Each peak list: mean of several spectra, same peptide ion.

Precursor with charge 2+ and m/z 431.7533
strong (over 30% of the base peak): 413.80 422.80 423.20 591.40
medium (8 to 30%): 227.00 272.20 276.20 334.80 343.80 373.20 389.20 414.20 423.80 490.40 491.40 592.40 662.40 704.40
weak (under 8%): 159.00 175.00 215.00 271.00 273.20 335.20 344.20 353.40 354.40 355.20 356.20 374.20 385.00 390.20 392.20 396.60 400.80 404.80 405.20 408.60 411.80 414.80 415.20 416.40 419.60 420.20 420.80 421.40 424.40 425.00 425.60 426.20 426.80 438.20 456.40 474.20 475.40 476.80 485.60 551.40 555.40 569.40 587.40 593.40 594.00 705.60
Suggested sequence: TGLTTLTR (99%)
PTMs: none | Molecular formula: C36H67N11O13 | Share of listed intensity explained: 53% | Bonds covered: 5 of 7 | Residues whose order the peaks leave open: T1-G2, T7-R8
Ion assignments: 276.20: y2, 389.20: y3, 490.40: y4, 591.40: y5, 704.40: y6, 159.00: b2, 272.20: b3, 373.20: b4, 474.20: b5, 587.40: b6, 343.80: y6-18(2+), 355.20: b4-18, 569.40: b6-18, 422.80: prec-18(2+), 374.20: b4 13C, 390.20: y3 13C, 491.40: y4 13C, 592.40: y5 13C, 705.60: y6 13C

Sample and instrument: Species: Danio rerio. MS/MS fragmentation: CID. MS2 resolution: low (0.5 m/z tolerance).